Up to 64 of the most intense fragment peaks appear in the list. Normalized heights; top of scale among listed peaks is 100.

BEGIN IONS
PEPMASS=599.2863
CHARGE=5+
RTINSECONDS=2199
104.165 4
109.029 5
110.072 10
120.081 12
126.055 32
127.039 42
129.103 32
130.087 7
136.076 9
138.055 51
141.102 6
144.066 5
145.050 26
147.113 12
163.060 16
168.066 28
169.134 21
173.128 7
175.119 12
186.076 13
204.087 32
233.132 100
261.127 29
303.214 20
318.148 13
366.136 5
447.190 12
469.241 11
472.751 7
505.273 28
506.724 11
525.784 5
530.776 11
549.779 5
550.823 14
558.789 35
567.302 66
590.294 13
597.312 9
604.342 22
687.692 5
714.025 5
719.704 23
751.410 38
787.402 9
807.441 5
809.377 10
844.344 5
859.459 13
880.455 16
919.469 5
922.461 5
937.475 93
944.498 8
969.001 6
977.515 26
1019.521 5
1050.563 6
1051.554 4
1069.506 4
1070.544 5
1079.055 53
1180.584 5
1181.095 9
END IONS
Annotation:
H immonium	110.07
F immonium	120.08
Y immonium	136.08
ox HexNAc fragment	138.06
ox HexNAc fragment	144.07
ox HexNAc-2H2O	168.07
y1	175.12
ox HexNAc-H2O	186.08
ox HexNAc	204.09
ox HexHexNAc	366.14
y7++	472.75
Y1+++	719.70
Y2+++	787.40
y6	807.44
y7	944.50
Y0++	977.52
Y1++	1079.06
Y2++	1180.58
Y2++ M+1	1181.10
Interpretation: KFLN[Glycan:HexNAc2Hex3Fuc1]ESYKHEQVYIR [good, 90%]
Modifications: an N-glycan of composition HexNAc2Hex3Fuc1 on N4; Monoisotopic mass: 2991.3860 Da; Precursor error: +3.1 ppm; Intensity explained: 28%; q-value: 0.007; Organism: Homo sapiens

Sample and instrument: Sample from Homo sapiens. Sample conditions: strain: VCaP; material: prostate cancer cell line. The sample was digested using trypsin. Recorded with HCD fragmentation (instrument: Q Exactive Plus).